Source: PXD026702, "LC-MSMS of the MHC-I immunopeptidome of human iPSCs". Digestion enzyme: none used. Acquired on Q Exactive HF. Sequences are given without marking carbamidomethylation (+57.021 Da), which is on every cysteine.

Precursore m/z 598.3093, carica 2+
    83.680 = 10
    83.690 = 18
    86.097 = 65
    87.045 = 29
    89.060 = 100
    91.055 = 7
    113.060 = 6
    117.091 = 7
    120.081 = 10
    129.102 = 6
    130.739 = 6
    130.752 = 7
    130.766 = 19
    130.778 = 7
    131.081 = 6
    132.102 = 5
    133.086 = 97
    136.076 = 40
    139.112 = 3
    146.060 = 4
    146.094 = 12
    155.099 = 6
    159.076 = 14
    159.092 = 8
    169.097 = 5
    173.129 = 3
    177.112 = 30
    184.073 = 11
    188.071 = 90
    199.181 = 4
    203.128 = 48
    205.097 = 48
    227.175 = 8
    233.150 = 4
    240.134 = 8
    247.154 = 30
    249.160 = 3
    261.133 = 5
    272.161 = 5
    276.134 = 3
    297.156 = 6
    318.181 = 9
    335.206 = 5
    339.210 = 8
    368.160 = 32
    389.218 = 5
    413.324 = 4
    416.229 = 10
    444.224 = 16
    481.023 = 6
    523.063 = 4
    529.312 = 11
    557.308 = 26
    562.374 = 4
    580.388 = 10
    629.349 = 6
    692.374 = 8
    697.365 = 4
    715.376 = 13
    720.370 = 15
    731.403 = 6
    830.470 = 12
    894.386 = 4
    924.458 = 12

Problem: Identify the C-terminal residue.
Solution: It is tryptophan (W).

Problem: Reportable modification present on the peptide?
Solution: Nope.

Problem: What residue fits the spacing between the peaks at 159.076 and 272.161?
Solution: The spacing of 113.085 matches leucine or isoleucine (L/I), whose residue mass is 113.084.

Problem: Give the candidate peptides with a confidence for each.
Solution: SALPAAGFLYW [confident]

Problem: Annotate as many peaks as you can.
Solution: 86.097 (L/I immonium), 205.097 (y1), 136.076 (Y immonium), 368.160 (y2), 557.308 (int(PAAGFL)), 444.224 (int(PAAGF)), 159.076 (b2), 715.376 (b8), 924.458 (y8), 120.081 (F immonium), 318.181 (int(GFL)), 240.134 (int(PAA)), 159.092 (W immonium), 131.081 (a2), 297.156 (int(PAAG)), 272.161 (b3), 389.218 (int(AGFL)), 697.365 (b8-H2O), 276.134 (int(AGF))

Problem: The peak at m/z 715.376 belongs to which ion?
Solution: The ion b8 accounts for m/z 715.376: the first 8 residues (SALPAAGF), charge 1+.